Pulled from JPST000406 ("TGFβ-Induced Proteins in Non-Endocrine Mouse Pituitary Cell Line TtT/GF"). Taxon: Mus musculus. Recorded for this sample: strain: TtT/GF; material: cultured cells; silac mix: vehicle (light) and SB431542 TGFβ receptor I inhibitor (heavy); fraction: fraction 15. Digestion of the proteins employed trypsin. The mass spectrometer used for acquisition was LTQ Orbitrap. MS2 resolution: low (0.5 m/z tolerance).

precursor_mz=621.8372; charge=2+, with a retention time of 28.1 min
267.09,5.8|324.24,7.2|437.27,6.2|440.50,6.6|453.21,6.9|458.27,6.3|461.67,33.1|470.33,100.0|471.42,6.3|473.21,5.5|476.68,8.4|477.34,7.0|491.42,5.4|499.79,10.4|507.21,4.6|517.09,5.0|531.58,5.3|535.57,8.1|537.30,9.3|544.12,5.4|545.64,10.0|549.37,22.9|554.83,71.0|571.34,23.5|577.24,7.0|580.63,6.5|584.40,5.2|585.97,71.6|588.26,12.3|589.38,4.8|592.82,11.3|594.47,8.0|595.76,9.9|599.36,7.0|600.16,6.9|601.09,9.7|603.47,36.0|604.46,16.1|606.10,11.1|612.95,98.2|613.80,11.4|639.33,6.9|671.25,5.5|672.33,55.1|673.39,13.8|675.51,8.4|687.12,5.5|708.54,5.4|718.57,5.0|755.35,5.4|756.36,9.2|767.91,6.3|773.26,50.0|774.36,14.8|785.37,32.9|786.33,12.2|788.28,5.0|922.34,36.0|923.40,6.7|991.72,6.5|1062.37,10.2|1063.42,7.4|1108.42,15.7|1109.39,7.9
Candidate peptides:
1) K(+6)GEHLSDAFAR(+6) - almost certain, 99%
Modifications: a heavy SILAC label on K1 and a heavy SILAC label on R11
Chemical formula: C41[13C]12H83N17O17
Error: +3.5 ppm
Share of listed intensity explained: 59%
Source protein: Glutathione S-transferase theta-1 (Gstt1, Q64471)
Protein positions: 37-47
Species: Mus musculus
Order not shown by the fragments: G2-E3, S6-D7, A8-A10
Annotation:
| m/z | ion |
|---|---|
| 458.27 | b4 |
| 461.67 | y8^2 |
| 470.33 | y4 |
| 471.42 | y4 M+1 |
| 554.83 | y10^2 |
| 571.34 | b5 |
| 612.95 | precursor-H2O^2 |
| 672.33 | y6 |
| 673.39 | y6 M+1 |
| 755.35 | b7-H2O |
| 756.36 | b7-NH3 |
| 773.26 | b7 |
| 774.36 | b7 M+1 |
| 785.37 | y7 |
| 786.33 | y7 M+1 |
| 922.34 | y8 |
| 923.40 | y8 M+1 |
| 1062.37 | b10 |
| 1063.42 | b10 M+1 |
| 1108.42 | y10 |
| 1109.39 | y10 M+1 |